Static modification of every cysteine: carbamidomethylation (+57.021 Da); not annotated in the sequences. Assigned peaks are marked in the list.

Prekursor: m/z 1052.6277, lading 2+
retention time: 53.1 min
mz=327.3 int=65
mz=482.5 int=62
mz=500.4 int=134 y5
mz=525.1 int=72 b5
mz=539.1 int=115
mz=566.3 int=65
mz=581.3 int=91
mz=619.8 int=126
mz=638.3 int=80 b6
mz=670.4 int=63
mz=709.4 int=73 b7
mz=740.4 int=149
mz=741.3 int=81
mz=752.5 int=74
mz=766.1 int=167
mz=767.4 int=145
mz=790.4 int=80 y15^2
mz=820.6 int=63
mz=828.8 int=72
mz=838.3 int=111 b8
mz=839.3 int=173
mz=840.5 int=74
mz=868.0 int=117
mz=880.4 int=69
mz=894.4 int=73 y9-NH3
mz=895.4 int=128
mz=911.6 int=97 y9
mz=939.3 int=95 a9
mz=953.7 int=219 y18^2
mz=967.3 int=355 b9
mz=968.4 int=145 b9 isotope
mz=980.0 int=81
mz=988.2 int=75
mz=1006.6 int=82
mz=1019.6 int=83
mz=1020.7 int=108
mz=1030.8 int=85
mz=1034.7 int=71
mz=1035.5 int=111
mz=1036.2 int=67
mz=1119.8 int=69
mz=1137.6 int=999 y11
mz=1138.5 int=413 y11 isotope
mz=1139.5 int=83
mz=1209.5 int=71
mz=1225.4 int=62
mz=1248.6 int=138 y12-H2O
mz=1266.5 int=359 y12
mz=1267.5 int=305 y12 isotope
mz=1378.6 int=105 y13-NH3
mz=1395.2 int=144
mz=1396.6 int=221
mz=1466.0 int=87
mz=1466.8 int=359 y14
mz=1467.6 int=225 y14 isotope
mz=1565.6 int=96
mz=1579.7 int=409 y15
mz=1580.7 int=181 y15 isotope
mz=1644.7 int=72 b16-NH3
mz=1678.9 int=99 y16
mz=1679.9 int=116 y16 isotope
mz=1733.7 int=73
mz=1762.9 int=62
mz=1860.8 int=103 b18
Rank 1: VVVQVLAEEPEAVLKGAKPK (99%)
Modified residues: none
Monoisotopic mass: 2103.2303 Da
Precursor error: +5.0 ppm
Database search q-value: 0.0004
Precursor neutral mass: 2103.241 Da

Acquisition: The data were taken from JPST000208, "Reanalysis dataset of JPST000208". The sample derives from Homo sapiens. Experimental condition: material: cultured cells; health: colorectal cancer; mixed cell lines: SW480 (non-metastatic) and SW620 (metastatic). Enzymatic digestion was performed using trypsin. Instrument | LTQ Orbitrap Velos. Low-resolution MS/MS; allow 0.5 m/z on fragment masses.